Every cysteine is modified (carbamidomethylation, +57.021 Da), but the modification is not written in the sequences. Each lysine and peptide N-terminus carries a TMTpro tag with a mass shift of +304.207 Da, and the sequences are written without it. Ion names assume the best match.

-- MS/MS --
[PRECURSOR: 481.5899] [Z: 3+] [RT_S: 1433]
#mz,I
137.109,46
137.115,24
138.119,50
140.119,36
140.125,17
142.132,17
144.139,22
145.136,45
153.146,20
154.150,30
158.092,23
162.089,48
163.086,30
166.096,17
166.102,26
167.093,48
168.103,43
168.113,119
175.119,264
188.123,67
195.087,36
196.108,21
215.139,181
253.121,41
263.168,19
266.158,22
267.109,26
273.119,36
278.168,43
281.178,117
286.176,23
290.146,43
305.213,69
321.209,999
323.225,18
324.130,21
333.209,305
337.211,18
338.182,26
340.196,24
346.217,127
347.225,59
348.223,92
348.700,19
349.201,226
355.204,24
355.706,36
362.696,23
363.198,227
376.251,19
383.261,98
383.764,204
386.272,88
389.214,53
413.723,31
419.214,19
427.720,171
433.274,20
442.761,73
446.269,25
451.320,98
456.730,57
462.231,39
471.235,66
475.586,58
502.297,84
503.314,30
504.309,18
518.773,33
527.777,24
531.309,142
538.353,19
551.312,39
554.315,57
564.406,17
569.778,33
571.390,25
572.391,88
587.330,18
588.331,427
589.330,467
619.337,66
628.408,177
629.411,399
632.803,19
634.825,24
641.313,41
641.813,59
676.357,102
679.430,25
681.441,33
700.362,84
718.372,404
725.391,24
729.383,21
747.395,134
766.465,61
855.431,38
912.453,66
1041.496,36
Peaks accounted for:
- y(1)-NH3, 158.09
- y(1), 175.12
- y(2)-NH3, 273.12
- y(2), 290.15
- intact tag, 305.21
- int EGH, 324.13
- b(4)++, 363.20
- y(3), 389.21
- y(7)-H2O++, 419.21
- b(5)++, 427.72
- y(8)++, 456.73
- b(6)-H2O++, 462.23
- b(6)++, 471.24
- p-H2O+++, 475.59
- y(4), 502.30
- a(2), 503.31
- b(7)-H2O++, 518.77
- b(7)++, 527.78
- b(2), 531.31
- b(3), 588.33
- y(5), 589.33
- b(9)++, 634.83
- y(6)-H2O, 700.36
- y(6), 718.37
- b(4), 725.39
- y(7), 855.43
- y(8), 912.45
- y(9), 1041.50
Likeliest peptide: PEGHESLVDR (0.99)
PTMs: only the fixed ones | Molecular formula: C55[13C]7H100N16[15N]2O21 | Calculated monoisotopic mass: 1441.7486 Da | Precursor error: -0.5 ppm | Matched intensity: 36% | Bonds covered: 9 of 9 | Species: Mus musculus

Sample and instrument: In terms of species, the sample is from Mus musculus. Conditions of this sample: extract: streptavidin-enriched biotinylated proteins; fraction: fraction 2. Digestion: trypsin. Fragmentation method: HCD.